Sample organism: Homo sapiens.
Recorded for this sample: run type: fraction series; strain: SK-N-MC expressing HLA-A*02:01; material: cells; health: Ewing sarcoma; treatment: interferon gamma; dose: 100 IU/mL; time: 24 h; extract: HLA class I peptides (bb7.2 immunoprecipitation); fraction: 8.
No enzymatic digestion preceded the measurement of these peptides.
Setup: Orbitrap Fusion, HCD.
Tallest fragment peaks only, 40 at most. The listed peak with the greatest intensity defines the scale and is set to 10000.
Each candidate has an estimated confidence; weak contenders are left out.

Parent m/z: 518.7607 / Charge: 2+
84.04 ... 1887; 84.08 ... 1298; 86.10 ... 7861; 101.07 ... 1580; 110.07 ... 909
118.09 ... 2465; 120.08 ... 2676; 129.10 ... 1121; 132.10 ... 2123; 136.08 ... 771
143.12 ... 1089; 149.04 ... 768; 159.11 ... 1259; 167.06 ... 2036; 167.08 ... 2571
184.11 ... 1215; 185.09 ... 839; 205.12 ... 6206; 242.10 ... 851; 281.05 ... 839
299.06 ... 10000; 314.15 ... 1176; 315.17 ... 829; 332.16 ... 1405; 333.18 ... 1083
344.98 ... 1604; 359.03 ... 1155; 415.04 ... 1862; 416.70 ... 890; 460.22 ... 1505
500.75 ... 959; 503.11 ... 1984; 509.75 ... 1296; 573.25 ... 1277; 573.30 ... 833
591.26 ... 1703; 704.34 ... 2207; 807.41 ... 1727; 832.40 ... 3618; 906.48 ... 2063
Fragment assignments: {"Q-NH3 immonium": 84.04, "L/I immonium": 86.10, "a1": 101.07, "y1": 118.09, "F immonium": 120.08, "PS-H2O internal": 167.08, "PS internal": 185.09, "y2": 205.12, "b2-H2O": 242.10, "PSF-H2O internal": 314.15, "y3-H2O": 315.17, "PSF internal": 332.16, "y3": 333.18, "precursor-H2O(2+)": 509.75, "b5-H2O": 573.25, "PSFLQ internal": 573.30, "b5": 591.26, "b6": 704.34, "b7": 832.40}
Peptide candidates:
1. QMPSFLQSV, probability 99%
Modified residues: none | Monoisotopic mass: 1035.5059 Da | Intensity explained: 53% | Backbone bonds with an ion: 4 of 8 | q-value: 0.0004 | Protein match: DNA-dependent protein kinase catalytic subunit (PRKDC, P78527) | Precursor neutral mass: 1035.507 Da